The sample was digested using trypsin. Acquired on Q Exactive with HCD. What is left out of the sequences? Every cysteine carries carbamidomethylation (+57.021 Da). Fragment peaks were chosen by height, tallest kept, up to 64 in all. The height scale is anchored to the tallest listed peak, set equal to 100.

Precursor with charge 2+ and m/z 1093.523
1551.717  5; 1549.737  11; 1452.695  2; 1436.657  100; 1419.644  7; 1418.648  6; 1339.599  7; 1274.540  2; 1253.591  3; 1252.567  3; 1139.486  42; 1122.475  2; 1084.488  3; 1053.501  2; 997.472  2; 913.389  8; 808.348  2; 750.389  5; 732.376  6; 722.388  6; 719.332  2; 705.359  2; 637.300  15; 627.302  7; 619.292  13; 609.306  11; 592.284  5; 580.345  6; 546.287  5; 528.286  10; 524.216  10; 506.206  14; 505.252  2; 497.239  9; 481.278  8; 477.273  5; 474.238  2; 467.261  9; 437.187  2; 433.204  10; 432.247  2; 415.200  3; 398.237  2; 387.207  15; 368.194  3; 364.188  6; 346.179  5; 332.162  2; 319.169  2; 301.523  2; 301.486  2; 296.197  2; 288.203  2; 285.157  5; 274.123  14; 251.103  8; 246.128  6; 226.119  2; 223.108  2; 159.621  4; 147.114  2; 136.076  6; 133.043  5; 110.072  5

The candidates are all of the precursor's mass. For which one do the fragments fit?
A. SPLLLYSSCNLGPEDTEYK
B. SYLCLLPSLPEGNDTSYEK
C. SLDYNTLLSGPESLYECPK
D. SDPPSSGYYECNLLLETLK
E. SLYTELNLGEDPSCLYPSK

Answer: B
Matched fragment ions of the b and y series: 1 for A, 13 for B, 1 for C, 1 for D and 4 for E.

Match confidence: 99%
Ions assigned: imm(C(cam)) 133.043, imm(Y) 136.076, y1 147.114, a2 223.108, int. LC-CO 246.128, b2 251.103, int. LC 274.123, b3-H2O 346.179, b3 364.188, int. LCL 387.207, int. YLC 437.187, b4-H2O 506.206, b4 524.216, a5 609.306, b5-H2O 619.292, y5 627.302, b5 637.300, a6 722.388, b6-H2O 732.376, b6 750.389, y8 913.389, y10-NH3 1122.475, y10 1139.486, y11 1252.567, y12 1339.599, y13-H2O 1418.648, y13-NH3 1419.644, y13 1436.657, y14 1549.737